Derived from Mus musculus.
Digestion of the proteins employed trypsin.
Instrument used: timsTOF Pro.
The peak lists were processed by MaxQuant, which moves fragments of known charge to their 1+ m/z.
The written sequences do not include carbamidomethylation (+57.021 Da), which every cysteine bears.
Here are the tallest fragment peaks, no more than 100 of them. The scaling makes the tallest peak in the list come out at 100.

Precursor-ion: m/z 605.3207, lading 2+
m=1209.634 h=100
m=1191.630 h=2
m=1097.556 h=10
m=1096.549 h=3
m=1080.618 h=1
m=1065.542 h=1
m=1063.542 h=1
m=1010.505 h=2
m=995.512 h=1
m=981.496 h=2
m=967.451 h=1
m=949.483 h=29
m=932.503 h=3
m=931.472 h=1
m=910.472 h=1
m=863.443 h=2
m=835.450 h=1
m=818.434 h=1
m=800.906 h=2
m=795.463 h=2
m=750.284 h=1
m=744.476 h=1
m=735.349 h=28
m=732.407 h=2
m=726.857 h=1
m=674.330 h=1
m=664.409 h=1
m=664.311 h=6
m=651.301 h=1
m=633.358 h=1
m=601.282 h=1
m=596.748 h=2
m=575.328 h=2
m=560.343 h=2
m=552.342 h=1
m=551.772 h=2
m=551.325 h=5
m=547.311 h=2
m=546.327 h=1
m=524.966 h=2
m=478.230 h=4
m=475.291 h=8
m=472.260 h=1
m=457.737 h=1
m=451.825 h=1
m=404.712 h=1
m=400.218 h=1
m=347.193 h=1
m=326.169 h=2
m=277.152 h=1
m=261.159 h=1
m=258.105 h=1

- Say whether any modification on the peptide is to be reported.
  Yes, the following: hydroxyisobutyrylation on K3.

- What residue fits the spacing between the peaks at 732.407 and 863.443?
  Peak-to-peak difference 131.036; matches methionine (M), residue mass 131.040.

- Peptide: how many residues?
  Residue count: 9.

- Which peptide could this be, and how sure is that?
  - LFK[+86.0368]AWMAEK, probability 0.90

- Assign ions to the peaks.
  b2	261.159
y3	347.193
b3	475.291
y4	478.230
b4	546.327
y5	664.311
b5	732.407
y6	735.349
a6	835.450
b6	863.443
y7-H2O	931.472
y7	949.483
b8	1063.542
y8	1096.549
parent	1209.634

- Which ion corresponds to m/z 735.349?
  mz=735.349; ion=y6; description=the last 6 residues (AWMAEK), charge 1+

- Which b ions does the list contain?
  b2, b3, b4, b5, b6 and b8.

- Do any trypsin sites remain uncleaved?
  It has none.

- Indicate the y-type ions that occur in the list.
  y3, y4, y5, y6, y7 and y8.